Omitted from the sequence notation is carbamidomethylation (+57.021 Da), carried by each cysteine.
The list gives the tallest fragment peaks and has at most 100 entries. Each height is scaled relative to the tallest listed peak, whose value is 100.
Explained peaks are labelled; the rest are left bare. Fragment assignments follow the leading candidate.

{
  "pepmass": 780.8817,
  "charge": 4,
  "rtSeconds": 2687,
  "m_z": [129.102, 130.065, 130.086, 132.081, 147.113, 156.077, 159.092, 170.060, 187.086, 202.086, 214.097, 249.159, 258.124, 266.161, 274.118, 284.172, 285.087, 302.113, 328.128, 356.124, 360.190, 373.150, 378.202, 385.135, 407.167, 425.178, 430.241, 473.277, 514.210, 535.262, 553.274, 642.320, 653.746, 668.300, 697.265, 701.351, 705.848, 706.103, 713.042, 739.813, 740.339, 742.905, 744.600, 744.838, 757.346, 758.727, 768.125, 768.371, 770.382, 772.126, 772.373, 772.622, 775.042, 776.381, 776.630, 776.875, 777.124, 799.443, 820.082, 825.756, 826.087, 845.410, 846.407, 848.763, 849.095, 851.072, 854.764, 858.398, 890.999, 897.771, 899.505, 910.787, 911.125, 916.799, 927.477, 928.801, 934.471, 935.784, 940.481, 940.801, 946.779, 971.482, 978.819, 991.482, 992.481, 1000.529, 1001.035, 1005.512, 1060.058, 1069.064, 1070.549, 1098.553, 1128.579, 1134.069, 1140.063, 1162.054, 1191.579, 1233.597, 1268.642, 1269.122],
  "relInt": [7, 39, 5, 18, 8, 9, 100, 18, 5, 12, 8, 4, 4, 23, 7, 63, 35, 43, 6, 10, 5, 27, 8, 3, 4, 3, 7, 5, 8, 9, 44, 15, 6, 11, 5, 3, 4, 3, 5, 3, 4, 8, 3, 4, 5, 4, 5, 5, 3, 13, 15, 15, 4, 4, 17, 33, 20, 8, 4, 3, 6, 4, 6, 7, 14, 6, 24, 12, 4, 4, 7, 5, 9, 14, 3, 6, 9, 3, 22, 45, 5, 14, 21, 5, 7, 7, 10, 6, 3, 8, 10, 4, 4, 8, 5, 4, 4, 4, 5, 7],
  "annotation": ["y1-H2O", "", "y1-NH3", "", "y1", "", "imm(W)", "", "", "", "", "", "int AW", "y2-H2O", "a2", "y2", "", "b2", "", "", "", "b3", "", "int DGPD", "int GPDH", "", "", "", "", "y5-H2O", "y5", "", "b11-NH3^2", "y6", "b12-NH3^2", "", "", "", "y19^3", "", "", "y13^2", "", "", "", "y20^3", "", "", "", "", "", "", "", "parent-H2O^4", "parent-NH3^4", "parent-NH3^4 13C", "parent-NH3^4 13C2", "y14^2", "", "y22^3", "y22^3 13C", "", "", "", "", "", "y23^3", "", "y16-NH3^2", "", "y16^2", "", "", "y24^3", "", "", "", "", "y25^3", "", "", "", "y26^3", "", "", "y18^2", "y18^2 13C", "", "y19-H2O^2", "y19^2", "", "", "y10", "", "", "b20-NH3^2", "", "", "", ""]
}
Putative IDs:
  WDAWSNSHHSDSLLSLRPLHIDGPDHK, probability 0.99
Mods: none
Formula: C138H202N42O42
Theoretical neutral mass: 3119.4962 Da
Mass error: +0.5 ppm
Intensity explained: 54%
Bond coverage: 16 of 26
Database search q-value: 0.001
Protein: Beta-crystallin B3 (CRYBB3, P19141)
Protein positions: 89-115
Neutral mass: 3119.498 Da
Order taken from the database: N6-S7, S10-D11, S12-L13, S15-R17, P18-I21, G23-D25

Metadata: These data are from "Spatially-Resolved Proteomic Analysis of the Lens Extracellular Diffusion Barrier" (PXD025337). Species sampled: Bos taurus. Recorded for this sample: material: lens cortex (laser capture microdissected). Digestion enzyme: trypsin. The fragmentation method was HCD, and the measurements were made on Q Exactive Plus.